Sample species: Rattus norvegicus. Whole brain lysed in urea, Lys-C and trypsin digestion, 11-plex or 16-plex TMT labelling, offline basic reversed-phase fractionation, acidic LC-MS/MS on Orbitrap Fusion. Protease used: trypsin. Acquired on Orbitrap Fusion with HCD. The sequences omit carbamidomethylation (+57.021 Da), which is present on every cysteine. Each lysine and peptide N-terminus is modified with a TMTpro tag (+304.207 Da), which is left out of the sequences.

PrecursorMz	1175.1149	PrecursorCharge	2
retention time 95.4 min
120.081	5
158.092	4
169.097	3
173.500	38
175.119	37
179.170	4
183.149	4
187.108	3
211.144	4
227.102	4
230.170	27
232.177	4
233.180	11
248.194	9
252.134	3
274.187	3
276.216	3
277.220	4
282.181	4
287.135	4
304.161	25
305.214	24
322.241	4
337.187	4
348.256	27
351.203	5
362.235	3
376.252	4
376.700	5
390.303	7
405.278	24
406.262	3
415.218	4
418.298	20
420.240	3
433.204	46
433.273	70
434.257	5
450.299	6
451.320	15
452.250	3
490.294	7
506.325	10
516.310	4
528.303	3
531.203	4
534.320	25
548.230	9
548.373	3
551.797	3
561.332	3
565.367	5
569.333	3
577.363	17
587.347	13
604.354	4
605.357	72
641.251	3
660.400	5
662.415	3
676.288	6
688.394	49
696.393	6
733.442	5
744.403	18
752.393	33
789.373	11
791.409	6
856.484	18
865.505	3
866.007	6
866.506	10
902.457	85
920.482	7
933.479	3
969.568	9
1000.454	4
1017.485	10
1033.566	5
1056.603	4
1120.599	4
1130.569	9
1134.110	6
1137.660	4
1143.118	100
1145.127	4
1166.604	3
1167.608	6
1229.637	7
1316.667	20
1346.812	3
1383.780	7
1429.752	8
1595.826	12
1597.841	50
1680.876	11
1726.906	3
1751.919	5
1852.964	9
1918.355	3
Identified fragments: 175.12: y1+ +R; 304.16: y2+ +E; 433.20: y3+ +E; 548.23: y4+ +D; 676.29: y5+ +Q; 789.37: y6+ +L; 902.46: y7+ +L; 1017.49: y8+ +D; 1130.57: y9+ +L; 1229.64: y10+ +V; 1316.67: y11+ +S; 1429.75: y12+ +I; 1597.84: y14+ +PA; 433.27: b1+ +Q; 534.32: b2+ +T; 605.36: b3+ +A; 752.39: b4+ +M(ox); 920.48: b6+ +PA; 1033.57: b7+ +I; 1120.60: b8+ +S; 158.09: y1-NH3+; 287.14: y2-NH3+; 531.20: y4-NH3+; 1000.45: y8-NH3+; 1680.88: y15-CH4SO+; 1751.92: y16-CH4SO+; 1852.96: y17-CH4SO+; 516.31: b2-H2O+; 587.35: b3-H2O+; 688.39: b4-CH4SO+; 856.48: b6-CH4SO+; 969.57: b7-CH4SO+; 1056.60: b8-CH4SO+; 1383.78: b11-CH4SO+; 405.28: a1+; 506.33: a2+; 577.36: a3+; 1143.12: p-CH4SO++; 1166.60: p-NH3++; 169.10: PA internal; 187.11: SV internal; 282.18: PAI internal; 415.22: SVLD internal; 305.21: cleaved tag
Match: QTAM(ox)PAISVLDLLQDEER
Confidence: 0.99
Runners-up: none
Modified residues: oxidation on M4
Molecular formula: C94[13C]7H170N24[15N]2O35S
Precursor mass error: -2.8 ppm
Intensity explained: 70%
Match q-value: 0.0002
Protein's organism: Rattus norvegicus
Order not shown by the fragments: P5-A6